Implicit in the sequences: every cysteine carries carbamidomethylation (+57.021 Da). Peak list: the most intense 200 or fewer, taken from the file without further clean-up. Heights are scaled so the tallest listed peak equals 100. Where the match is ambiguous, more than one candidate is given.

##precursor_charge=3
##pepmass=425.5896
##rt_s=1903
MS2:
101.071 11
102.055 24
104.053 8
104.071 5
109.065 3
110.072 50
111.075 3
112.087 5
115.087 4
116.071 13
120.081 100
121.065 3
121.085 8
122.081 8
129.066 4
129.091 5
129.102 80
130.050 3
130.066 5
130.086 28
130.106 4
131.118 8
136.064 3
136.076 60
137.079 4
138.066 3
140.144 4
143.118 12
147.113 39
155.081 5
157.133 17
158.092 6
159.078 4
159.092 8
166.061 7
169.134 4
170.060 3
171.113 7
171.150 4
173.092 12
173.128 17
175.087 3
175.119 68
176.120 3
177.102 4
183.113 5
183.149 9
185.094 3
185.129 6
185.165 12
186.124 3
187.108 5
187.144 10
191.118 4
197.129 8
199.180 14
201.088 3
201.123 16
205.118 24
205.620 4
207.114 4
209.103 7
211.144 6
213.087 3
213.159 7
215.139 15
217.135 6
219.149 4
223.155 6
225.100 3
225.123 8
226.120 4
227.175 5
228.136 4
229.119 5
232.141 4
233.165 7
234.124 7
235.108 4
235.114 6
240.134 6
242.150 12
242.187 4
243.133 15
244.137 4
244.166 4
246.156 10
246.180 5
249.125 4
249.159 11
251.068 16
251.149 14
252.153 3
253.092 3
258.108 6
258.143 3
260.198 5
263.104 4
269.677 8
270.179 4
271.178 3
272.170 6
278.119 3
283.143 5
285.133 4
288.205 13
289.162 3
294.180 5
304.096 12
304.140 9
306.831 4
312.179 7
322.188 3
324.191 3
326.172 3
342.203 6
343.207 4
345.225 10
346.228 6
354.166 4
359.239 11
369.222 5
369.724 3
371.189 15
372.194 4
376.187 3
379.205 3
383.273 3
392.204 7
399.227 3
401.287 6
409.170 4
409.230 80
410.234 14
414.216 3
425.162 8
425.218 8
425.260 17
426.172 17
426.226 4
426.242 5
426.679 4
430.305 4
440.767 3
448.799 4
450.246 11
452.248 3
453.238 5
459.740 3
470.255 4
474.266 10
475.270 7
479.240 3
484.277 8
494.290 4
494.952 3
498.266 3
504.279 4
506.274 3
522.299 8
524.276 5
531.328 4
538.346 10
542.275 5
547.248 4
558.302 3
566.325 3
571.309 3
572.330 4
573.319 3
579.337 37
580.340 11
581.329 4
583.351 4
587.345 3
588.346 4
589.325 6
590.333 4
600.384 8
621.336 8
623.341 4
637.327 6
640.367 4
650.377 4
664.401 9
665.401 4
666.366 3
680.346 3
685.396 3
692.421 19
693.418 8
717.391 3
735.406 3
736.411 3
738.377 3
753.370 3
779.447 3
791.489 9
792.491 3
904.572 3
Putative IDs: {"IQELVLGIPHR": "confident"}
PTMs: none | Calculated mass: 1273.7507 Da | Explained intensity: 27% | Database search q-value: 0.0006 | Stretches of unproven order: I1-Q2, G7-I8
Annotation: 175.119 = y1, 312.179 = y2, 409.230 = y3, 205.118 = y3++, 579.337 = y5, 692.421 = y6, 791.489 = y7, 904.572 = y8, 242.150 = b2, 371.189 = b3, 484.277 = b4, 583.351 = b5, 158.092 = y1-NH3, 392.204 = y3-NH3, 572.330 = y10-H2O++, 225.123 = b2-NH3, 354.166 = b3-NH3, 270.179 = int(VLG), 324.191 = int(ELV-H2O), 342.203 = int(ELV), 101.071 = immonium Q, 102.055 = immonium E, 110.072 = immonium H, 112.087 = immonium R-NH3, 111.075 = immonium H isotope, 176.120 = y1 isotope, 205.620 = y3++ isotope, 372.194 = b3 isotope, 410.234 = y3 isotope, 580.340 = y5 isotope, 693.418 = y6 isotope, 792.491 = y7 isotope

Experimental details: Biological source: Pocillopora acuta. Conditions of this sample: material: whole larvae (pool of 10); time: stage 4 settler. Proteins were cut into peptides with trypsin. Fragment spectra were generated by HCD and measured on Q Exactive HF.